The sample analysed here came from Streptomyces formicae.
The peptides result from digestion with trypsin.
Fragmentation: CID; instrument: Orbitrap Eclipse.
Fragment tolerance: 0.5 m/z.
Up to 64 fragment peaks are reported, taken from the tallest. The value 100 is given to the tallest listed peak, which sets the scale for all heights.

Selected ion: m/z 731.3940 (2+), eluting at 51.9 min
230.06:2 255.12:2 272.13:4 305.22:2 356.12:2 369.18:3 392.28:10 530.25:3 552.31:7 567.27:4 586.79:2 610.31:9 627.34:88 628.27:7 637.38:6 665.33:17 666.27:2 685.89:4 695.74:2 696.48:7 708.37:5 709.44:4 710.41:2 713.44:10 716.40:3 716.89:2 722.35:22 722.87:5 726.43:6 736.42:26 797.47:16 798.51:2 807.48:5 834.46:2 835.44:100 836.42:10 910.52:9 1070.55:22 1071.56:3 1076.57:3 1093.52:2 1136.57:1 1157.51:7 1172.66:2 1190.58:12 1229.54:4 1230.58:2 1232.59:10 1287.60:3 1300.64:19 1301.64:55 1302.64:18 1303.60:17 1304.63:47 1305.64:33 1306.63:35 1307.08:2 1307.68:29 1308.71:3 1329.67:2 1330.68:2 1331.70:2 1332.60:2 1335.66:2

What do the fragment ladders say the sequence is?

Precursor record: m/z 731.3940 | charge 2+ | neutral mass 1460.773 Da.

In the y series, reading runs from the C-terminus and begins at water plus a proton (19.018):
y2 272.13: +253.11 = a gap consistent with P + R
y ion 530.25: +258.12 = maybe E + E
y ion 627.34: +97.09 = P
y ion 726.43: +99.09 = V
y ion 797.47: +71.04 = A
y ion 910.52: +113.05 = L/I
y ion 1070.55: +160.03 = C(+57.02)
Spacing between the final y ion and MH+: 391.23 = S with the terminal +304.21

b ions read from the N-terminal end; the starting point is a proton (1.007):
b1 392.28: +391.27 = S with the terminal +304.21
b2 552.31: +160.03 = C(+57.02)
b3 665.33: +113.02 = L/I
b4 736.42: +71.09 = A
b5 835.44: +99.02 = V
b ion 1076.57: +241.13 = a gap consistent with L/I + Q
b ion 1190.58: +114.01 = N
b ion 1287.60: +97.02 = P
Gap from the last b ion to MH+ - H2O: 156.17 = R

Joining the ladders at b 1076.57 and y 530.25: 144.03 = a gap consistent with G + S

So far the sequence reads [TMTpro]-SC[Carbamidomethyl]LAVP[144.03 Da]NPR, with masses in place of the unread parts. Leu and Ile weigh the same, so both are written L.

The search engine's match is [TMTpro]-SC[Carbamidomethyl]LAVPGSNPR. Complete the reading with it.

GS accounts for the 144.03 gap (calc. 144.053).
Calculated mass 1460.773 Da; observed 1460.773 Da.

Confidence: near certain, 99%
Fragment matches:
m/z 835.44: b5
m/z 627.34: y6
m/z 736.42: b4
m/z 722.35: parent-H2O++
m/z 1070.55: y10
m/z 665.33: b3
m/z 797.47: y8
m/z 1190.58: b9
m/z 392.28: b1
m/z 836.42: b5 isotope
m/z 610.31: y6-NH3
m/z 910.52: y9
m/z 628.27: y6 isotope
m/z 552.31: b2
m/z 637.38: a3
m/z 726.43: y7
m/z 807.48: a5
m/z 272.13: y2
m/z 1287.60: b10
m/z 530.25: y5
m/z 1071.56: y10 isotope
m/z 1076.57: b8
m/z 369.18: y3-NH3
m/z 666.27: b3 isotope
m/z 255.12: y2-NH3
m/z 798.51: y8 isotope
m/z 1172.66: b9-H2O